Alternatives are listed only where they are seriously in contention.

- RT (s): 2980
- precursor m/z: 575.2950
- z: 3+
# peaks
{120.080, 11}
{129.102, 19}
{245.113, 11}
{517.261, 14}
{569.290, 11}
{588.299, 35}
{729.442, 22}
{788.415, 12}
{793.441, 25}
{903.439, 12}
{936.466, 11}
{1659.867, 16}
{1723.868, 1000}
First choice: RM[Oxidation]KEFLDSLASKGPE [fairly high, 90%]
Chemical formula: C74H122N20O25S
Monoisotopic mass: 1722.8611 Da
Matched intensity: 93%
Bonds covered: 5 of 14
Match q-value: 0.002
Identified fragments: 245.11 [y(2) +PE], 517.26 [y(5) +SKG], 588.30 [y(6) +A], 788.42 [y(8) +SL], 903.44 [y(9) +D], 936.47 [b(7)], 569.29 [p-H2O+++], 1723.87 [p], 120.08 [immonium F]

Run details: organism=Homo sapiens. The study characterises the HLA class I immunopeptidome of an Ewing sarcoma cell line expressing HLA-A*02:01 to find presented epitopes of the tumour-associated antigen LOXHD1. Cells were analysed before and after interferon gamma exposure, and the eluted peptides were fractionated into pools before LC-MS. Conditions of this sample: run type: fraction series; strain: SK-N-MC expressing HLA-A*02:01; material: cells; health: Ewing sarcoma; treatment: untreated; extract: HLA class I peptides (bb7.2 immunoprecipitation); fraction: 3. These peptides were analyzed without prior protease digestion. Spectra from Orbitrap Fusion.